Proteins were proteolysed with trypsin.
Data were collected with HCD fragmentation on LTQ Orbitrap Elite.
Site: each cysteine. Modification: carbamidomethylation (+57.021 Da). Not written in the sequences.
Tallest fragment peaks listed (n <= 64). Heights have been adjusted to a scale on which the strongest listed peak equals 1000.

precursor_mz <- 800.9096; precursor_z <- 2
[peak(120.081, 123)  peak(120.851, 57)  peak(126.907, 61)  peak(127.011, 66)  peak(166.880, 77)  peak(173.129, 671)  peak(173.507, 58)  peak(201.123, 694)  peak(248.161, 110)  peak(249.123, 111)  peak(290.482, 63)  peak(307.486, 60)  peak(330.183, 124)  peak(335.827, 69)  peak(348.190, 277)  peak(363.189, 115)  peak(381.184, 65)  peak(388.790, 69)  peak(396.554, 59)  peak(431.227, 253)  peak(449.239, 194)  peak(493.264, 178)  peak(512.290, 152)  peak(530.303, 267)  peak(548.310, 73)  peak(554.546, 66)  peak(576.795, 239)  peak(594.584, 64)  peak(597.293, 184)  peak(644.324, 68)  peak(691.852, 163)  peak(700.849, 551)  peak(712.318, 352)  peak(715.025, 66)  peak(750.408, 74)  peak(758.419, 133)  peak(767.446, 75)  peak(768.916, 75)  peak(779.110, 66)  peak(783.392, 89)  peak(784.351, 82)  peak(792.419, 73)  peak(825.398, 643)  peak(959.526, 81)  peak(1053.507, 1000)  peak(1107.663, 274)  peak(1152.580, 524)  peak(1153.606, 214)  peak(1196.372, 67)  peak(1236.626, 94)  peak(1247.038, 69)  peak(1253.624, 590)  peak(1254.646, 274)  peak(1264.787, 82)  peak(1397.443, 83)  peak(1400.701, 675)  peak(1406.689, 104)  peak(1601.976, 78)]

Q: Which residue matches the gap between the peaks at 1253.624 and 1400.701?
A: It works out to 147.077, which fits phenylalanine (F) (residue mass 147.068).

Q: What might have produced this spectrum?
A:
* TVFTVK[Succinyl]LDSFDTK, secure, 99%

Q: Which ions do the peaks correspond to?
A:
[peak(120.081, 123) [imm F]  peak(120.851, 57) [?]  peak(126.907, 61) [?]  peak(127.011, 66) [?]  peak(166.880, 77) [?]  peak(173.129, 671) [a2]  peak(173.507, 58) [?]  peak(201.123, 694) [b2]  peak(248.161, 110) [y2]  peak(249.123, 111) [internal FT]  peak(290.482, 63) [?]  peak(307.486, 60) [?]  peak(330.183, 124) [b3-H2O]  peak(335.827, 69) [?]  peak(348.190, 277) [b3]  peak(363.189, 115) [y3]  peak(381.184, 65) [?]  peak(388.790, 69) [?]  peak(396.554, 59) [?]  peak(431.227, 253) [b4-H2O]  peak(449.239, 194) [b4]  peak(493.264, 178) [?]  peak(512.290, 152) [?]  peak(530.303, 267) [b5-H2O]  peak(548.310, 73) [b5]  peak(554.546, 66) [?]  peak(576.795, 239) [y9^2]  peak(594.584, 64) [?]  peak(597.293, 184) [y5]  peak(644.324, 68) [?]  peak(691.852, 163) [y11-H2O^2]  peak(700.849, 551) [y11^2]  peak(712.318, 352) [y6]  peak(715.025, 66) [?]  peak(750.408, 74) [?]  peak(758.419, 133) [b6-H2O]  peak(767.446, 75) [?]  peak(768.916, 75) [?]  peak(779.110, 66) [?]  peak(783.392, 89) [?]  peak(784.351, 82) [?]  peak(792.419, 73) [?]  peak(825.398, 643) [y7]  peak(959.526, 81) [?]  peak(1053.507, 1000) [y8]  peak(1107.663, 274) [?]  peak(1152.580, 524) [y9]  peak(1153.606, 214) [?]  peak(1196.372, 67) [?]  peak(1236.626, 94) [?]  peak(1247.038, 69) [?]  peak(1253.624, 590) [y10]  peak(1254.646, 274) [?]  peak(1264.787, 82) [?]  peak(1397.443, 83) [?]  peak(1400.701, 675) [y11]  peak(1406.689, 104) [?]  peak(1601.976, 78) [?]]